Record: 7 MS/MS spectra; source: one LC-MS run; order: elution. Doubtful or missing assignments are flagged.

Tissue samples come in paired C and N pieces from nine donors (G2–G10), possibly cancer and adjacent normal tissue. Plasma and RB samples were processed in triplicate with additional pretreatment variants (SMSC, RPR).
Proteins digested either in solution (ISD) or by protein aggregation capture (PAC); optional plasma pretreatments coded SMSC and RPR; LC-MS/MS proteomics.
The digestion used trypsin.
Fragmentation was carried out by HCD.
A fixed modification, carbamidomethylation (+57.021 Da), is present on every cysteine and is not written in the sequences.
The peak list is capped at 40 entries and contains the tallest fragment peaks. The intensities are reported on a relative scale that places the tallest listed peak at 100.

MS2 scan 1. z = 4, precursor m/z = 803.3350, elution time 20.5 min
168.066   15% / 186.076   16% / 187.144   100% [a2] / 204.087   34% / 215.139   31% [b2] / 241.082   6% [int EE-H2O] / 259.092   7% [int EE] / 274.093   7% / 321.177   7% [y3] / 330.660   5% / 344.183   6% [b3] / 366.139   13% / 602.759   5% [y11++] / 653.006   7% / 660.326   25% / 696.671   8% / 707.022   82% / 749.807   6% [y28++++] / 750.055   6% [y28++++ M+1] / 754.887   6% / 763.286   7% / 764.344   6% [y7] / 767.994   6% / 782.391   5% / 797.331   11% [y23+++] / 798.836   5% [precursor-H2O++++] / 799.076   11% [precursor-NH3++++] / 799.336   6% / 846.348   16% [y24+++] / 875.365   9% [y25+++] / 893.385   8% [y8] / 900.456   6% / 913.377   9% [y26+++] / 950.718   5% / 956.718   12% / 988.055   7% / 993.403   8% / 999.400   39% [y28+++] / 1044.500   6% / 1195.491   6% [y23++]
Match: TIEENSFGSQTHEAASN[Deamidated]SDSSHEGQEESSK, probability 0.35 / TIEEN[Deamidated]SFGSQTHEAASNSDSSHEGQEESSK, probability 0.35 / TIEENSFGSQ[Deamidated]THEAASNSDSSHEGQEESSK, probability 0.15
The peaks do not settle the modification site.

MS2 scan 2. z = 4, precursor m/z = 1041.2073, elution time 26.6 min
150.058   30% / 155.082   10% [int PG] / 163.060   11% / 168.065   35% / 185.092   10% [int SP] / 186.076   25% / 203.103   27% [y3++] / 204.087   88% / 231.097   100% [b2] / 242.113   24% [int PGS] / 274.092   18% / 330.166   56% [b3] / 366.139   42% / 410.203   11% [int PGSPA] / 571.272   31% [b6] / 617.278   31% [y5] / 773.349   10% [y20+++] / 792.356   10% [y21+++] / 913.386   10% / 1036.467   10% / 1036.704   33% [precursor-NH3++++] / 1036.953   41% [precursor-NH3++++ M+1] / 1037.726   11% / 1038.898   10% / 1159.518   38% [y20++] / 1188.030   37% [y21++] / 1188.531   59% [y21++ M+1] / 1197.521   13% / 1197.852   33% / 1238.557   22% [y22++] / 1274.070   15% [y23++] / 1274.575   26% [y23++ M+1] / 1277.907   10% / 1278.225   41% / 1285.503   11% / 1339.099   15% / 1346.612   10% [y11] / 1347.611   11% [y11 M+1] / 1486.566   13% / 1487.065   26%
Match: TEVPGSPAGTEGNCQEATGPSTVDTQNEPLDM[Oxidation]KEPDEEK selected as M+1, probability 0.70 / TEVPGSPAGTEGNCQEATGPSTVDTQNEP[Oxidation]LDMKEPDEEK selected as M+1, probability 0.15
The peaks do not settle the modification site.

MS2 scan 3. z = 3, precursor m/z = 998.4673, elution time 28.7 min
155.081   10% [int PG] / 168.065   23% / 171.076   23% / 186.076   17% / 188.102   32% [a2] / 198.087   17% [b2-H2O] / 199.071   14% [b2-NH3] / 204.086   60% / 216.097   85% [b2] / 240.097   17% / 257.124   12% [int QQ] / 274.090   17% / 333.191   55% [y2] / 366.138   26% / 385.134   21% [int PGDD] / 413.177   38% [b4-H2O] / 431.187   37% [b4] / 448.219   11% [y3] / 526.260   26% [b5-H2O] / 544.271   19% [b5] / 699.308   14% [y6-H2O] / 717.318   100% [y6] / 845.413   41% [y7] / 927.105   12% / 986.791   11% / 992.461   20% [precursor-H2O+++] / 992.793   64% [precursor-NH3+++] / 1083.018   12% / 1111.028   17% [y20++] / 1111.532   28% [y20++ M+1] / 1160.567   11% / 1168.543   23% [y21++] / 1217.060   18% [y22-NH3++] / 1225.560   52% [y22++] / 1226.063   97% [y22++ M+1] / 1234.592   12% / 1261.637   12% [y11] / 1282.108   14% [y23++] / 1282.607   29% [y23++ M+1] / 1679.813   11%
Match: NTNTINN[Deamidated]GTQQQAQSMTTTIKPGDDWK, probability 0.80

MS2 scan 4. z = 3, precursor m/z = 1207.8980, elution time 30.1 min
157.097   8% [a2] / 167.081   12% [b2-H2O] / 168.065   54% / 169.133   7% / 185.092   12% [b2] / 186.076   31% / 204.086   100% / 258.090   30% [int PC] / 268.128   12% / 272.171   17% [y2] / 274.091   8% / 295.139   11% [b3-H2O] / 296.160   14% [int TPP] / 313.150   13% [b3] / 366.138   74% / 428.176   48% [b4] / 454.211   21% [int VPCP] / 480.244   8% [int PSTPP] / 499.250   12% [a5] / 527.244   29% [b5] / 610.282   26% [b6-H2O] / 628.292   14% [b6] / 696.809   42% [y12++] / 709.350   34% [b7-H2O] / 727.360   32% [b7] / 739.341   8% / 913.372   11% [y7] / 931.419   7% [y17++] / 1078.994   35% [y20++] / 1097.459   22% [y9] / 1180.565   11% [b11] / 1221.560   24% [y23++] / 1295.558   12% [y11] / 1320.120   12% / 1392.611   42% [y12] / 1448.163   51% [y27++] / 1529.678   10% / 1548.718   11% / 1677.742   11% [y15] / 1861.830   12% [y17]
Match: PSQDVTVPCPVPSTPPTPSPSTPPTPSPSCCHPR, probability 0.90
Mass error: +0.7 ppm

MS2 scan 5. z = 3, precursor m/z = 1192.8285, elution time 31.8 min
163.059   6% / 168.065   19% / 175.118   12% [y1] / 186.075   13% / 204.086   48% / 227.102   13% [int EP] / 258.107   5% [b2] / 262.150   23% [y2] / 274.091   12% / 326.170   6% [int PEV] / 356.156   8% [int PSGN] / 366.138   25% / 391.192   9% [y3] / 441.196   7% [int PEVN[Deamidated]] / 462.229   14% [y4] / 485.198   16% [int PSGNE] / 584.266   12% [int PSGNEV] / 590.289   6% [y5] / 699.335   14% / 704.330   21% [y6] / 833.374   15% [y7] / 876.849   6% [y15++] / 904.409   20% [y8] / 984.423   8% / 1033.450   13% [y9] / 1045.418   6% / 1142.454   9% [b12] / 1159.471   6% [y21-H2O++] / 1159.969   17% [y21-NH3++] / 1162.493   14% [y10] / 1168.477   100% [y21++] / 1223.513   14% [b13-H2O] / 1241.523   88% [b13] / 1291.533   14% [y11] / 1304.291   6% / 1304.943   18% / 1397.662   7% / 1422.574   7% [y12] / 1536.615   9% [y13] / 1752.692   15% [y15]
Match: QEPEVN[Deamidated]GGSGDAVPSGNEVSENMEEEAENQAESR, probability 0.98
Mass error: -2.2 ppm

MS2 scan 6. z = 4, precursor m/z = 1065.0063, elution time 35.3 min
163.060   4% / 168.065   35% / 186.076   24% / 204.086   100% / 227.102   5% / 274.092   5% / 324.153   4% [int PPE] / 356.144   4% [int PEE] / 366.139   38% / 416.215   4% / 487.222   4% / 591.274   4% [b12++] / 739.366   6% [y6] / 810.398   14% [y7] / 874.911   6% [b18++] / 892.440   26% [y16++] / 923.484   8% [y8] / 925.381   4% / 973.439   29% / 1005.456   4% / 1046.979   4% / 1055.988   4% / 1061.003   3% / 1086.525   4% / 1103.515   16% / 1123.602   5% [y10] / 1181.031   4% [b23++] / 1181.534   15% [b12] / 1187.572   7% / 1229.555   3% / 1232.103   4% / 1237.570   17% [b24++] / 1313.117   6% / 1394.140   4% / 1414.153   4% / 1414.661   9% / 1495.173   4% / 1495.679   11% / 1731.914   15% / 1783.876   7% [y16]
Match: KQPPGSEEAAGEPVQN[Deamidated]GAPEEEQLPPESSYSLLAENSYVK, probability 0.60

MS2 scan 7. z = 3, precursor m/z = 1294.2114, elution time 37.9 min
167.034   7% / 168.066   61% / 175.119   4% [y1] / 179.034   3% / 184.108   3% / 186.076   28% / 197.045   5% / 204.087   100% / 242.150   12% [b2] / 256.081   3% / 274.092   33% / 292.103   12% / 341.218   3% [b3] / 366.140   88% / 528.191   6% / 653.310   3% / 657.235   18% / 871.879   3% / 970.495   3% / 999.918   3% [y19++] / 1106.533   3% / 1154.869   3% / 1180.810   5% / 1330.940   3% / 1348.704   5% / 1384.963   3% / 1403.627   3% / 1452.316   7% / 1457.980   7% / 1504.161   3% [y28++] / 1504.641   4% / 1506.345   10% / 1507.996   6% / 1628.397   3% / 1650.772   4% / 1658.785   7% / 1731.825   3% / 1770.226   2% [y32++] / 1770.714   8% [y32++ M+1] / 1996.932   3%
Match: IQVPDCCPGFFGTLCEPCPGGLGGVCSGHGQCQDR selected as M+1, probability 0.55